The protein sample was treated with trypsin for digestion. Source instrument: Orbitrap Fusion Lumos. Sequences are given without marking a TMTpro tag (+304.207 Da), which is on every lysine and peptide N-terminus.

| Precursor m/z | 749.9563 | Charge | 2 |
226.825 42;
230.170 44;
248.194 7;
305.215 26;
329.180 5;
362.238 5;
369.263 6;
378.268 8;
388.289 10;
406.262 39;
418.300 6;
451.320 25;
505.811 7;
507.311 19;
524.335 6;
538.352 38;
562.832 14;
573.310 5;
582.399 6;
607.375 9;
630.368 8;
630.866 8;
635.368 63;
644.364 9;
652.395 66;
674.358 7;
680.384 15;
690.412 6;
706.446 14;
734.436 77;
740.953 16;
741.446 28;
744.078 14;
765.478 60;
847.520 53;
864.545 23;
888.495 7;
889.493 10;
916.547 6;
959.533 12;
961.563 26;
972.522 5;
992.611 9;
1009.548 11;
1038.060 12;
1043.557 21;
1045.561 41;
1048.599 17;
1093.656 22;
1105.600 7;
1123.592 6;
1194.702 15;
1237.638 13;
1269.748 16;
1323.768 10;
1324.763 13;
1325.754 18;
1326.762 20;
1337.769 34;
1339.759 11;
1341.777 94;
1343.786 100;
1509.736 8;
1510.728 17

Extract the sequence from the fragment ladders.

Given a precursor m/z of 749.9563 and a charge of 2+, the neutral mass equals 1497.898 Da.

y ladder, read from the C-terminal end, beginning with water plus a proton (19.018):
y1 451.320: +432.302 = K(+304.21)
y2 538.352: +87.032 = S
y3 652.395: +114.043 = N
y4 765.478: +113.083 = L/I
y5 864.545: +99.067 = V
y6 992.611: +128.066 = Q
y7 1093.656: +101.045 = T
Gap from the last y ion to MH+: 405.25 = T with the terminal +304.21

b series | from N-terminus | start H+ (1.007):
b1 406.262: +405.255 = T with the terminal +304.21
b2 507.311: +101.049 = T
b3 635.368: +128.057 = Q
b4 734.436: +99.068 = V
b5 847.520: +113.084 = L/I
b6 961.563: +114.043 = N
b7 1048.599: +87.036 = S
Difference between MH+ less water and the last b ion: 432.30 = K(+304.21)

TTQVINSK is the matched peptide, and its calculated mass is 1497.901 Da. The masses do not tell L from I, so that choice is not read from the ladders.

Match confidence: firm, 99%
Identified fragments:
305.215	whole tag
329.180	TQV internal
378.268	a1
406.262	b1
451.320	y1
507.311	b2
538.352	y2
607.375	a3
635.368	b3
652.395	y3
706.446	a4
734.436	b4
740.953	precursor-H2O²⁺
741.446	precursor-NH3²⁺
765.478	y4
847.520	b5
864.545	y5
961.563	b6
992.611	y6
1048.599	b7
1093.656	y7